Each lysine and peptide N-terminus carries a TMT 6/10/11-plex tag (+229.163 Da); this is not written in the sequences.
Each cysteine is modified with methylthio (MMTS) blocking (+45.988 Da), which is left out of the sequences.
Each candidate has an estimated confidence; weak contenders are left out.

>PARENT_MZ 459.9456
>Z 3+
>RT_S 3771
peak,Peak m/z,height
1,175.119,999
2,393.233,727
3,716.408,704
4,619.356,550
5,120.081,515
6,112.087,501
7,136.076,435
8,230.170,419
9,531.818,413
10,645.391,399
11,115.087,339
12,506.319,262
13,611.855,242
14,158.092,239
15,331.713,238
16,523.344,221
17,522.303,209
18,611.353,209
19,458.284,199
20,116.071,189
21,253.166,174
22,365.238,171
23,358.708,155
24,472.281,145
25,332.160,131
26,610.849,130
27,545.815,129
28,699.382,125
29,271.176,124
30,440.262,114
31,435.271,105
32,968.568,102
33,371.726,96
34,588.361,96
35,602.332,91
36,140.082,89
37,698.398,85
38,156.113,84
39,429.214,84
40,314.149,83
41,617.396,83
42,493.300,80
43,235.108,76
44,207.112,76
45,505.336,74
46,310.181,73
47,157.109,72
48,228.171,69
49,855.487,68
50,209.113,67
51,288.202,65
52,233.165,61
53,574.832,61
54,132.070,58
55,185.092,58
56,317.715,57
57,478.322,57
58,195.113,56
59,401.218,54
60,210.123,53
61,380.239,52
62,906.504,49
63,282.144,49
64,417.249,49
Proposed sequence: YLRPPSFLR - 99%
Formula: C63[13C]4H105N16[15N]O14
Calculated mass: 1376.8131 Da
Explained intensity: 73%
Bonds covered: 8 of 8
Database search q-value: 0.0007
Protein's organism: Oryctolagus cuniculus
Termini: one end was not made by the enzyme
Peak labels: {"175.119": "y1", "288.202": "y2", "435.271": "y3", "522.303": "y4", "619.356": "y5", "310.181": "y5++", "716.408": "y6", "358.708": "y6++", "493.300": "y8++", "393.233": "b1", "506.319": "b2", "331.713": "b3++", "380.239": "b4++", "472.281": "b6++", "545.815": "b7++", "157.109": "y1-H2O", "158.092": "y1-NH3", "271.176": "y2-NH3", "602.332": "y5-NH3", "698.398": "y6-H2O", "699.382": "y6-NH3", "855.487": "y7-NH3", "968.568": "y8-NH3", "645.391": "b3-NH3", "371.726": "b4-NH3++", "365.238": "a1", "478.322": "a2", "185.092": "int. PS", "195.113": "int. PP", "207.112": "int. SF-CO", "235.108": "int. SF", "282.144": "int. PPS", "314.149": "int. PSF-H2O", "332.160": "int. PSF", "429.214": "int. PPSF", "112.087": "R-NH3 immonium", "120.081": "F immonium", "136.076": "Y immonium", "230.170": "intact tag"}

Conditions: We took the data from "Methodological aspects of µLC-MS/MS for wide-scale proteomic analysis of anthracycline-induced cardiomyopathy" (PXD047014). The sample comes from Oryctolagus cuniculus. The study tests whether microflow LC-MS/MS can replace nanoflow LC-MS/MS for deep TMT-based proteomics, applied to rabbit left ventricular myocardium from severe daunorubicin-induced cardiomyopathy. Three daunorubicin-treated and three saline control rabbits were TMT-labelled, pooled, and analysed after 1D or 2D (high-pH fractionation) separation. Sample conditions: strain: New Zealand White; material: left ventricular myocardium; tmt channels: daunorubicin-treated and saline control, 3 animals each. Proteolysis: trypsin. The instrument was Q Exactive, and the fragmentation method was HCD.